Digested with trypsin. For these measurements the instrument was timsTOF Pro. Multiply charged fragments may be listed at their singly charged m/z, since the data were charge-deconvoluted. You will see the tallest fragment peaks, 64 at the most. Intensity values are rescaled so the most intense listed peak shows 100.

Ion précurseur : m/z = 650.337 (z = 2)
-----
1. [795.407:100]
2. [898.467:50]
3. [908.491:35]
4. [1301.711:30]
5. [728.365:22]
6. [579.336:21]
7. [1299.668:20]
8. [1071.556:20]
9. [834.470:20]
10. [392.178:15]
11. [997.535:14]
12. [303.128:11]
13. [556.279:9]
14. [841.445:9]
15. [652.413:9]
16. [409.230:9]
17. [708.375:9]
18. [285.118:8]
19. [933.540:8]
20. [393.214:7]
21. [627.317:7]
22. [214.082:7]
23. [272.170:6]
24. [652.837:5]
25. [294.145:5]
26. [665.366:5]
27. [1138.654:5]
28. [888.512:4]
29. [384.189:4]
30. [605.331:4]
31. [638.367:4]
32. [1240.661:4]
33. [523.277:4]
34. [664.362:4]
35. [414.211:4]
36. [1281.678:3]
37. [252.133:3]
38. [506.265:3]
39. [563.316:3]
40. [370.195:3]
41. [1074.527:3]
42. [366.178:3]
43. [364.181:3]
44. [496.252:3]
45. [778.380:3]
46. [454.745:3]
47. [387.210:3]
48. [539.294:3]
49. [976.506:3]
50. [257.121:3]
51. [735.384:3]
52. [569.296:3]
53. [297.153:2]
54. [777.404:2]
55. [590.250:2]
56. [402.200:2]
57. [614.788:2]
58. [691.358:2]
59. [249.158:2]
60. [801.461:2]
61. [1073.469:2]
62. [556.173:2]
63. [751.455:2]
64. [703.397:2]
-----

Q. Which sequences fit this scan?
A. {"GSSAVGLTAYVM(ox)K": "99%"}

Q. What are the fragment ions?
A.
* 214.08 = b3-H2O
* 285.12 = b4-H2O
* 294.15 = y2
* 303.13 = b4
* 384.19 = b5-H2O
* 393.21 = y3
* 402.20 = b5
* 556.28 = y4
* 563.32 = y5-CH4SO
* 569.30 = y11-H2O^2
* 627.32 = y5
* 664.36 = y6-CH4SO
* 728.37 = y6
* 834.47 = y8-CH4SO
* 841.45 = y7
* 898.47 = y8
* 933.54 = y9-CH4SO
* 997.54 = y9

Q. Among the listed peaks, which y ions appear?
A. y2, y3, y4, y5, y6, y7, y8 and y9.

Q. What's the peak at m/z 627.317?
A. m/z 627.317 = y5; the last 5 residues (AYVMK), charge 1+.

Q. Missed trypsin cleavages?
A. No missed cleavages.

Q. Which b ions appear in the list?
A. b4 and b5.